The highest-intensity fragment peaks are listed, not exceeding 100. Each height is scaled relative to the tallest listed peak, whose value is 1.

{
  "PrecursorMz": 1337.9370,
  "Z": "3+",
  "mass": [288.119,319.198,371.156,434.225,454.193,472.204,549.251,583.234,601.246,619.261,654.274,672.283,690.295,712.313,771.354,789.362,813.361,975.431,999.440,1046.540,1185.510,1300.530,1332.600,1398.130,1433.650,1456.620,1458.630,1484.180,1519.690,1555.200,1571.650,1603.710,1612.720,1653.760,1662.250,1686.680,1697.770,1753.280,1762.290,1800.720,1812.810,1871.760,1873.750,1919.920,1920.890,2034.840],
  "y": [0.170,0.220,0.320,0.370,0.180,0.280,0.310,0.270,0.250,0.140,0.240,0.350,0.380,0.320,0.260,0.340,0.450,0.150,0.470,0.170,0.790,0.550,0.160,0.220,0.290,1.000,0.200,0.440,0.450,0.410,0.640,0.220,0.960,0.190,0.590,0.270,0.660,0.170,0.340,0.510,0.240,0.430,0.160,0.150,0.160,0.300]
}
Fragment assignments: 288.119 -> b3, 319.198 -> y3, 371.156 -> b4-H2O, 434.225 -> y4, 472.204 -> b5-H2O, 549.251 -> y5, 601.246 -> b6-H2O, 619.261 -> b6, 672.283 -> b7-H2O, 690.295 -> b7, 712.313 -> y6, 771.354 -> b8-H2O, 789.362 -> b8, 813.361 -> y7, 975.431 -> b10, 999.440 -> y8, 1185.510 -> y10, 1300.530 -> y11, 1433.650 -> b28-H2O²⁺, 1456.620 -> y13, 1571.650 -> y14, 1603.710 -> y29-NH3²⁺, 1686.680 -> y15, 1753.280 -> y32-NH3²⁺, 1800.720 -> y16, 1871.760 -> y17, 2034.840 -> y18
Possible sequences:
1. GETTTEAVDAATAEKVFKQYANDN(deam)GVDGEWTYDDATK	0.98
Formula: C172H255N43O68
Theoretical neutral mass: 4010.7818 Da
Error: +1.8 ppm
Bond coverage: 19 of 36
Protein match: Immunoglobulin G-binding protein G (spg, P06654)
Location: 240-276
Protein's organism: Streptococcus sp.
Measured neutral mass: 4010.789 Da
Stretches of unproven order: G1-T3, T4-E6, D9-A10, A11-Q19, G25-V26, G28-E29, A35-K37

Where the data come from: Species of origin: Mus musculus. The sample: material: brain. For digestion, trypsin was used. Instrument | Q Exactive.